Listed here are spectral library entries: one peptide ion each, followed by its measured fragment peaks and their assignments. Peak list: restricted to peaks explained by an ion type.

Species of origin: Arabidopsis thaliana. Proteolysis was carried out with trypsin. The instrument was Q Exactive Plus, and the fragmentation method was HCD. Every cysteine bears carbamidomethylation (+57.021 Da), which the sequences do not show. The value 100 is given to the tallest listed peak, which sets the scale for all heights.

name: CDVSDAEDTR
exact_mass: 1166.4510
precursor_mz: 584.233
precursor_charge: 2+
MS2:
276.17=100 "y2"
276.07=70 "b2"
175.12=49 "y1"
793.33=44 "y7"
591.28=25 "y5"
133.04=25 "a1"
706.30=19 "y6"
375.13=17 "b3"
892.40=15 "y8"
1007.42=13 "y9"
158.09=12 "y1-17"
391.19=9 "y3"
102.06=8 "immonium E"
112.09=7 "immonium R-17"
Est. probability: 99%

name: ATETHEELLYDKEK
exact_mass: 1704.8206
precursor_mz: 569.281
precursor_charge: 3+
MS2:
110.07=100 "immonium H"
129.10=96 "y1-18"
136.08=74 "immonium Y"
682.34=48 "y5"
145.10=42 "a2"
404.25=35 "y3"
258.14=32 "y2-18"
798.32=30 "b7"
519.28=28 "y4"
276.16=23 "y2"
239.11=22 "int(TH)"
795.42=22 "y6"
102.06=22 "immonium E"
173.09=21 "b2"
244.13=21 "int(DK)"
147.11=20 "y1"
652.33=19 "y10^2"
215.14=18 "int(EL-28)"
536.23=18 "int(YDKE)"
130.09=17 "y1-17"
155.08=17 "b2-18"
267.11=16 "int(HE)"
911.41=16 "b8"
368.16=15 "int(ETH)"
231.10=14 "int(TE)"
497.20=14 "int(ETHE)"
780.31=13 "b7-18"
203.10=12 "int(TE-28)"
350.15=12 "int(ETH-18)"
669.28=11 "b6"
386.24=10 "y3-18"
373.17=9 "int(DKE)"
243.13=9 "int(EL)"
469.20=8 "int(TETH)"
1166.57=8 "y9"
509.23=8 "int(HEEL)"
396.15=8 "int(HEE)"
1037.54=8 "y8"
341.67=7 "y5^2"
702.85=7 "y11^2"
355.16=7 "int(DKE-18)"
213.09=7 "int(TE-18)"
407.19=7 "int(YDK)"
664.33=6 "y5-18"
512.25=6 "a5"
908.50=6 "y7"
378.14=6 "int(HEE-18)"
540.24=5 "b5"
392.18=5 "int(LYD)"
Est. probability: 99%

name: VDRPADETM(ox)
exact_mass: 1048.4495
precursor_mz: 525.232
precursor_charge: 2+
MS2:
166.05=100 "y1"
654.32=83 "b6"
371.20=34 "b3"
783.36=30 "b7"
267.10=24 "y2"
856.42=22 "a8"
102.06=16 "immonium E"
866.40=15 "b8-18"
440.22=14 "int(DRPA)"
203.10=11 "y2-64"
284.12=10 "int(PAD)"
249.09=10 "y2-18"
884.41=9 "b8"
511.30=9 "a5"
169.10=7 "int(PA)"
539.29=6 "b5"
112.09=6 "immonium R-17"
187.11=6 "a2"
378.13=4 "y3-18"
215.10=4 "b2"
343.21=4 "a3"
354.18=3 "b3-17"
141.10=3 "int(PA-28)"
272.14=3 "int(DR)"
327.66=3 "b6^2"
Est. probability: 99%

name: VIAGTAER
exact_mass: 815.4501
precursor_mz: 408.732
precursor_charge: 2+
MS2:
604.30=100 "y6"
185.16=79 "a2"
175.12=30 "y1"
533.27=23 "y5"
213.16=17 "b2"
717.39=9 "y7"
158.09=6 "y1-17"
287.13=6 "y2-17"
358.17=6 "y3-17"
586.29=5 "y6-18"
230.11=4 "y4-17^2"
157.13=4 "int(IA-28)"
587.28=4 "y6-17"
304.16=4 "y2"
112.09=3 "immonium R-17"
201.09=3 "int(AE)"
102.06=3 "immonium E"
185.13=3 "int(IA)"
101.07=3 "int(AG-28)"
476.25=3 "y4"
375.20=3 "y3"
129.07=2 "int(AG)"
173.09=2 "int(TA)"
516.24=2 "y5-17"
515.26=2 "y5-18"
301.15=1 "int(AGTA)"
155.08=1 "int(TA-18)"
129.11=1 "immonium R"
145.10=1 "int(TA-28)"
157.11=1 "y1-18"
Est. probability: 99%

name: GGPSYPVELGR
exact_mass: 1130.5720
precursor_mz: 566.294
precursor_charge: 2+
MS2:
670.39=100 "y6"
136.08=19 "immonium Y"
833.45=16 "y7"
167.08=14 "int(PS-18)"
281.12=14 "b4-18"
920.48=13 "y8"
185.09=12 "int(PS)"
157.10=12 "int(PS-28)"
345.22=12 "y3"
175.12=11 "y1"
326.17=11 "int(PVE)"
169.13=7 "int(PV-28)"
474.27=7 "y4"
224.10=6 "int(GPS-18)"
197.13=6 "int(PV)"
444.19=6 "b5-18"
335.70=5 "y6^2"
184.11=5 "a3"
573.33=5 "y5"
653.36=4 "y6-17"
299.14=4 "b4"
232.14=4 "y2"
212.10=4 "b3"
434.20=3 "a5"
158.09=3 "y1-17"
155.08=3 "int(GP)"
439.26=3 "int(PVEL)"
215.11=3 "y2-17"
102.06=2 "immonium E"
328.20=2 "y3-17"
112.09=2 "immonium R-17"
201.12=2 "int(VE-28)"
127.09=2 "int(GP-28)"
242.11=2 "int(GPS)"
271.14=2 "a4"
229.12=2 "int(VE)"
457.24=2 "y4-17"
652.38=2 "y6-18"
902.47=2 "y8-18"
462.20=1 "b5"
Est. probability: 99%